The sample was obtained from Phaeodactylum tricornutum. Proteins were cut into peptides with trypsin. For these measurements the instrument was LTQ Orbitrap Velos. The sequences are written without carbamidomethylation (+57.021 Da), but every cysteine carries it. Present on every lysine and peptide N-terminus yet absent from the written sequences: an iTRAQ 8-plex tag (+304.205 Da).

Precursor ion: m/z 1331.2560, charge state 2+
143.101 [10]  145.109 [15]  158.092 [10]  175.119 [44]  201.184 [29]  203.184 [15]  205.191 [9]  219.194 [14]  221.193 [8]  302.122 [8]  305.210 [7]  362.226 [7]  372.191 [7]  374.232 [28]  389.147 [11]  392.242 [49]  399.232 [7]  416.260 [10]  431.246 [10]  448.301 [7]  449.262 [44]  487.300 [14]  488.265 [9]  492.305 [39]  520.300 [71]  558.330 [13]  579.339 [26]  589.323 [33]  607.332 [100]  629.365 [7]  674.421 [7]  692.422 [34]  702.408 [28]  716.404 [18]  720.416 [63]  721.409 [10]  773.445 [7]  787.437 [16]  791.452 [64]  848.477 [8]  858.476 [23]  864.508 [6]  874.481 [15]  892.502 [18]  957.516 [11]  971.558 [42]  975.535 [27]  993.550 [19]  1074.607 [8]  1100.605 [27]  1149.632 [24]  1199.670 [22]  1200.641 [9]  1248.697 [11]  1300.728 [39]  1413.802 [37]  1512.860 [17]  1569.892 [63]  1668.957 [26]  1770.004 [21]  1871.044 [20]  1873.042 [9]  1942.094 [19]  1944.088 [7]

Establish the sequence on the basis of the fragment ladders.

At charge 2+, a precursor m/z of 1331.2560 gives a neutral mass of 2660.497 Da.

y-ion ladder, read starting at the C-terminus, from H2O plus a proton (19.018):
y1 175.119: +156.101 = R
y? 416.260: +241.141 = a gap consistent with L/I + Q
y? 487.300: +71.040 = A
y? 558.330: +71.030 = A
y? 629.365: +71.035 = A
y? 716.404: +87.039 = S
y? 787.437: +71.033 = A
y? 858.476: +71.039 = A
y? 971.558: +113.082 = L/I
y? 1100.605: +129.047 = E
y? 1199.670: +99.065 = V
y? 1300.728: +101.058 = T
y? 1413.802: +113.074 = L/I
y? 1512.860: +99.058 = V
y? 1569.892: +57.032 = G
y? 1668.957: +99.065 = V
y? 1770.004: +101.047 = T
y? 1871.044: +101.040 = T
y? 1942.094: +71.050 = A
Difference between MH+ and the last y ion: 719.41 = an unassigned stretch

b series, reading in from the N-terminus, initial value a proton (1.007):
b1 392.242: +391.235 = S with the terminal +304.21
b2 449.262: +57.020 = G
b3 520.300: +71.038 = A
b4 607.332: +87.032 = S
b5 720.416: +113.084 = L/I
b6 791.452: +71.036 = A
b7 892.502: +101.050 = T
b8 993.550: +101.048 = T
b? 1149.632: +156.082 = a gap consistent with R, or G + V
b? 1248.697: +99.065 = V

Putting the steps together: SGASLATTVGVLTVELAASAAA{241.141}R. This is not a full sequence. Mass does not tell L from I, so L stands for either.

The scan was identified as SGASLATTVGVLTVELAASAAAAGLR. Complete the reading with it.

Gap 241.141 -> AGL (241.143)
The peptide's calculated mass is 2660.502 Da.

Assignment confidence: 99%
Labelled peaks: 158.092 is y1-NH3; 175.119 is y1; 305.210 is tag ion; 392.242 is b1; 399.232 is y4-NH3; 416.260 is y4; 449.262 is b2; 487.300 is y5; 492.305 is a3; 520.300 is b3; 558.330 is y6; 579.339 is a4; 589.323 is b4-H2O; 607.332 is b4; 629.365 is y7; 692.422 is a5; 702.408 is b5-H2O; 716.404 is y8; 720.416 is b5; 773.445 is b6-H2O; 787.437 is y9; 791.452 is b6; 858.476 is y10; 864.508 is a7; 874.481 is b7-H2O; 892.502 is b7; 971.558 is y11; 975.535 is b8-H2O; 993.550 is b8; 1074.607 is b9-H2O; 1100.605 is y12; 1149.632 is b10; 1199.670 is y13; 1248.697 is b11; 1300.728 is y14; 1413.802 is y15; 1512.860 is y16; 1569.892 is y17; 1668.957 is y18; 1770.004 is y19; 1871.044 is y20; 1942.094 is y21